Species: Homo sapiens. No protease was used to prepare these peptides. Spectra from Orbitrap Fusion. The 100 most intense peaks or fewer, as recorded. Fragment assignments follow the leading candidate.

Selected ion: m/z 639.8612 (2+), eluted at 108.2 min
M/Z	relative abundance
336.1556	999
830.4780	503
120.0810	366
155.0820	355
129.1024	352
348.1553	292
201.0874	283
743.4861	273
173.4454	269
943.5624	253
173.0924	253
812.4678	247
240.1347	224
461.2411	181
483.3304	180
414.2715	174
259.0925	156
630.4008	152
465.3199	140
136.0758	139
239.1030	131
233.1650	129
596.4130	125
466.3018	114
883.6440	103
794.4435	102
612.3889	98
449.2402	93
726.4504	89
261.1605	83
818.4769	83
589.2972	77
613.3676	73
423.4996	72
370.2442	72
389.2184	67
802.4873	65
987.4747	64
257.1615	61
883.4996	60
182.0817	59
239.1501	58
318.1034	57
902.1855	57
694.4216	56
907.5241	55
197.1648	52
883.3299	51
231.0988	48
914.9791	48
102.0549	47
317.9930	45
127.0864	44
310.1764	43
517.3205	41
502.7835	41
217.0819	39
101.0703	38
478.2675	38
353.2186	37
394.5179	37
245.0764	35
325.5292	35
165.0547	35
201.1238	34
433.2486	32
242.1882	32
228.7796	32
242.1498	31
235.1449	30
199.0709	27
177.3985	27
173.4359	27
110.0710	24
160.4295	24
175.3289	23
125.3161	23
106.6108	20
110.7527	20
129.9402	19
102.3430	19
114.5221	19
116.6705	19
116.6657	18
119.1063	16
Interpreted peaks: 182.0817 [y1 +Y]; 239.1030 [y2 +G]; 336.1556 [y3 +P]; 449.2402 [y4 +L]; 818.4769 [y7 +QKL]; 201.0874 [b2 +AE]; 348.1553 [b3 +F]; 461.2411 [b4 +L]; 589.2972 [b5 +Q]; 830.4780 [b7 +KL]; 943.5624 [b8 +L]; 812.4678 [b7-H2O]; 173.0924 [a2]; 433.2486 [a4]; 802.4873 [a7]; 127.0864 [int. PG-CO]; 155.0820 [int. PG]; 233.1650 [int. FL-CO]; 242.1498 [int. LQ]; 242.1882 [int. KL]; 257.1615 [int. QK]; 261.1605 [int. FL]; 370.2442 [int. LQK]; 389.2184 [int. FLQ]; 483.3304 [int. LQKL]; 101.0703 [Imm-Q]; 102.0549 [Imm-E]; 120.0810 [Imm-F]; 136.0758 [Imm-Y]
Leading candidate: AEFLQKLLPGY (very high, 99%)
Calculated mass: 1277.7020 Da
Mass error: +4.6 ppm
Intensity explained: 57%
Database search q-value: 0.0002